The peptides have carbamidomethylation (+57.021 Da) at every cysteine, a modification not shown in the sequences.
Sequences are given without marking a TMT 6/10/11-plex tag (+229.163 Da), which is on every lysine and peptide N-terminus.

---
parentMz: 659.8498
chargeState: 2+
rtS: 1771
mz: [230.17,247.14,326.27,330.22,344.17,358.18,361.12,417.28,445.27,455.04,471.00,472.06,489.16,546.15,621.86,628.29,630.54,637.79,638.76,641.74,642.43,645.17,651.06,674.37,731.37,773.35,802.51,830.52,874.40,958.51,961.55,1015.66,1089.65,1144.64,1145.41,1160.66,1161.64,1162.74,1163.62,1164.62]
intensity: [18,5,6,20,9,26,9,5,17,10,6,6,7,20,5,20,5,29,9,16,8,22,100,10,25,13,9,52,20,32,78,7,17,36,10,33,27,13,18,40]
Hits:
1. QSTQGVQGER [0.99]
Modifications: only the fixed ones
Formula: C50[13C]4H92N17[15N]O20
Calculated mass: 1317.6840 Da
Error: +0.8 ppm
Bond coverage: 9 of 9
Organism: Paratrimastix pyriformis
Stretches of unproven order: none
Annotation: a1 = 330.22, y3-NH3 = 344.17, b1 = 358.18, y3 = 361.12, a2 = 417.28, b2 = 445.27, y4 = 489.16, b3 = 546.15, y6-NH3 = 628.29, parent-H2O^2+ = 651.06, b4 = 674.37, b5 = 731.37, y7 = 773.35, b6 = 830.52, y8 = 874.40, b7 = 958.51, y9 = 961.55, b8 = 1015.66, b9 = 1144.64

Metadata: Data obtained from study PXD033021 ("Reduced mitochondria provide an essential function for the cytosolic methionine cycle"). Origin (species): Paratrimastix pyriformis. The proteins were cleaved with trypsin. These are CID spectra acquired on Orbitrap Fusion. Expect fragment mass errors of up to 0.5 m/z.